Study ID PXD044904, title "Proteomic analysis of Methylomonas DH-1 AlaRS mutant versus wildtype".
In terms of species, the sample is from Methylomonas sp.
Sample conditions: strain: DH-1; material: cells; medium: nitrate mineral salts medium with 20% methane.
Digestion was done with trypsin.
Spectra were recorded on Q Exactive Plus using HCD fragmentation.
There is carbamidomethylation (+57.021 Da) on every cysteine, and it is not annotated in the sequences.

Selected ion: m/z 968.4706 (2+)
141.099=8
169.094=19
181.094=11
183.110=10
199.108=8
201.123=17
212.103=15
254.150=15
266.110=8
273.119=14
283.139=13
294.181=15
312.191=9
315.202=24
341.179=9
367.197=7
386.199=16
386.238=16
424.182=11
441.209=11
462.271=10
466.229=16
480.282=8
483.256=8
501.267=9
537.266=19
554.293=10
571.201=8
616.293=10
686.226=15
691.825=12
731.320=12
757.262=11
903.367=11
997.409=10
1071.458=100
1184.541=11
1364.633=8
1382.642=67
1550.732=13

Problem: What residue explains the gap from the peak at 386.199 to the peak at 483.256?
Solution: The residue matching the gap of 97.057 is proline (P), residue mass 97.053.

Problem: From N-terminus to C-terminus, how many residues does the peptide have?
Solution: Number of residues: 20.

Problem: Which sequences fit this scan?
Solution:
1. ISANPAPTLPAGDDDDAPAK - almost certain, 99%

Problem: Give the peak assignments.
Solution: b2-18 at 183.11 | int(PT) at 199.11 | b2 at 201.12 | int(NP) at 212.10 | b3-18 at 254.15 | int(SAN) at 273.12 | int(ANP) at 283.14 | int(PTL-18) at 294.18 | int(PTL) at 312.19 | y3 at 315.20 | int(PAPT) at 367.20 | b4 at 386.20 | y4 at 386.24 | b5-17 at 466.23 | int(PAPTL) at 480.28 | b5 at 483.26 | y5 at 501.27 | b6-17 at 537.27 | b6 at 554.29 | int(PAGDDD) at 571.20 | y6 at 616.29 | y14^2 at 691.83 | y7 at 731.32 | y9 at 903.37 | y11 at 1071.46 | y12 at 1184.54 | y14-18 at 1364.63 | y14 at 1382.64 | y16 at 1550.73

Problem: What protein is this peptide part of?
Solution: Cytochrome C (A1356_09215, A0A291IER8, Methylomonas koyamae), residues 104 to 123.

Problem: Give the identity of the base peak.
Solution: The identity of the m/z 1071.458 peak is y11: the last 11 residues (PAGDDDDAPAK), charge 1+.